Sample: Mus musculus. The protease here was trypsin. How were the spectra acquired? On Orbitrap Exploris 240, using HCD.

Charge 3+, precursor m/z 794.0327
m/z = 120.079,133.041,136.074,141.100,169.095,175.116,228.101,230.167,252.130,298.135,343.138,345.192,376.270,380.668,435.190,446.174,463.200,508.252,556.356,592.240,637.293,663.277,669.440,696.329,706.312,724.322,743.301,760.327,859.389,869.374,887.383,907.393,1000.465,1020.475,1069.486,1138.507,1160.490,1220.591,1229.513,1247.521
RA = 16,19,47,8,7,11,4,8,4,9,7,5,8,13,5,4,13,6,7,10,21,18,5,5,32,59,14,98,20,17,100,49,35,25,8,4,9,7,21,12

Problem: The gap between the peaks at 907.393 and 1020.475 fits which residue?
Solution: Gap of 113.082 observed, consistent with residue mass 113.084 for leucine or isoleucine (L/I).

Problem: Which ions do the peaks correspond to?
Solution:
  120.08 imm F
  133.04 imm C(cam)
  136.07 imm Y
  141.10 int PA-CO
  169.10 int PA
  175.12 y1+
  230.17 intact tag
  298.14 int PAE
  345.19 b1+
  380.67 y6++
  446.17 y3-NH3+
  463.20 y3+
  508.25 b2+
  592.24 y4+
  637.29 b3+
  663.28 y5+
  696.33 a4+
  706.31 b4-H2O+
  724.32 b4+
  743.30 y6-NH3+
  760.33 y6+
  859.39 a5+
  869.37 b5-H2O+
  887.38 b5+
  907.39 y7+
  1000.47 b6+
  1020.48 y8+
  1160.49 b7+
  1220.59 y10+
  1229.51 b8-H2O+
  1247.52 b8+

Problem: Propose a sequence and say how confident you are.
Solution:
  (+229.16)-DYESYLC(+57.02)SLLFPAEC(+57.02)QR (0.99)

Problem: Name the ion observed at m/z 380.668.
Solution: The peak at m/z 380.668 is the ion y6++, which here means the last 6 residues (PAECQR), charge 2+.

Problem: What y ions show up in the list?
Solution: y1, y3, y4, y5, y6, y7, y8 and y10.

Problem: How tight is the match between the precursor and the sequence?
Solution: The calculated m/z equals 794.0432; accordingly, the error equals -13.2 ppm.